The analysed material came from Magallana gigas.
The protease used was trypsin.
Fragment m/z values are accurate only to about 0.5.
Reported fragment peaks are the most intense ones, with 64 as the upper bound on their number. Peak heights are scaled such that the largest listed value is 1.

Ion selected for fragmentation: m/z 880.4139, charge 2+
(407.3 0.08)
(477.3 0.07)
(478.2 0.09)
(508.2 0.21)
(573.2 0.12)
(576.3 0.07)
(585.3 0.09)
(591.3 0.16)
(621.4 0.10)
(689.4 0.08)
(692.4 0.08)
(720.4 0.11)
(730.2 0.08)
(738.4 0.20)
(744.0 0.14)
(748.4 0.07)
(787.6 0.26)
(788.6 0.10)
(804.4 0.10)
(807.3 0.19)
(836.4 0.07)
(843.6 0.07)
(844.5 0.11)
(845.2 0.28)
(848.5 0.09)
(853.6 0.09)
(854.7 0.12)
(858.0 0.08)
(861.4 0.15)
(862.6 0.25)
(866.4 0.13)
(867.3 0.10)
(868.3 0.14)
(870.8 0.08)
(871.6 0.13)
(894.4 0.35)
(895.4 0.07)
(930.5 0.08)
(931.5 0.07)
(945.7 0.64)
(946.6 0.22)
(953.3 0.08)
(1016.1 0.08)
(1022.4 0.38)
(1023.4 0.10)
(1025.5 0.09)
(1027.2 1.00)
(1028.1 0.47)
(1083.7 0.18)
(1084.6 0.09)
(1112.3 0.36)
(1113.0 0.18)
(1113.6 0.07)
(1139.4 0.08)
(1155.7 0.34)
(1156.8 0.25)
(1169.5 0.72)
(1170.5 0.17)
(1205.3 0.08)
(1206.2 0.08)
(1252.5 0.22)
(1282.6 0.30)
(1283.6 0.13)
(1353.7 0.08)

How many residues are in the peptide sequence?
The peptide is 16 residues long.

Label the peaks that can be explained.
{"y3": 407.3, "b5": 478.2, "y4": 508.2, "b6-H2O": 573.2, "y10-H2O++": 576.3, "y10++": 585.3, "b6": 591.3, "y5": 621.4, "y6": 692.4, "b7-H2O": 720.4, "b7": 738.4, "y13++": 744.0, "y14++": 787.6, "y7": 807.3, "b8": 866.4, "p-H2O++": 871.6, "y8": 894.4, "y8 iso1": 895.4, "b9": 953.3, "y9": 1022.4, "y9 iso1": 1023.4, "b11": 1139.4, "y10": 1169.5, "y10 iso1": 1170.5, "b12": 1252.5, "y11": 1282.6, "y11 iso1": 1283.6, "b13": 1353.7}

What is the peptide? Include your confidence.
DASGFLFQSDALTMEK (0.99)

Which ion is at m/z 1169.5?
mz=1169.5; ion=y10; description=the last 10 residues (FQSDALTMEK), charge 1+